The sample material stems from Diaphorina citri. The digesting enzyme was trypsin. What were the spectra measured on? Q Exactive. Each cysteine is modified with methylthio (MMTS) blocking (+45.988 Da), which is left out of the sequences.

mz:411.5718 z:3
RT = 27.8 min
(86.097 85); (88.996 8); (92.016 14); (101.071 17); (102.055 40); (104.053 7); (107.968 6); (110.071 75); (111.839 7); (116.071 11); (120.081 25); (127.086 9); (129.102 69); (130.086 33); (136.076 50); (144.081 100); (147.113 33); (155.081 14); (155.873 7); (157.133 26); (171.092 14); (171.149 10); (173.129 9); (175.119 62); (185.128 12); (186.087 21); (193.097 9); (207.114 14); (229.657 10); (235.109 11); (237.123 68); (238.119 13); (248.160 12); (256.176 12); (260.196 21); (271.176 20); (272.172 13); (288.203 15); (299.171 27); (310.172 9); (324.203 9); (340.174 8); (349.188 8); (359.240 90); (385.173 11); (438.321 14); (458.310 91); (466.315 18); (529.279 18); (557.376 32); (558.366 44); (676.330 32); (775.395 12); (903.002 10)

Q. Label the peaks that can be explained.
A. 175.119 -> y1, 288.203 -> y2, 359.240 -> y3, 458.310 -> y4, 229.657 -> y4^2+, 557.376 -> y5, 349.188 -> b3, 676.330 -> b6, 775.395 -> b7, 271.176 -> y2-NH3, 529.279 -> b5-H2O, 385.173 -> internal GPTE, 86.097 -> imm. L/I, 102.055 -> imm. E, 136.076 -> imm. Y

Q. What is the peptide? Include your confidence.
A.
  KYGPTEVVAIR	very strong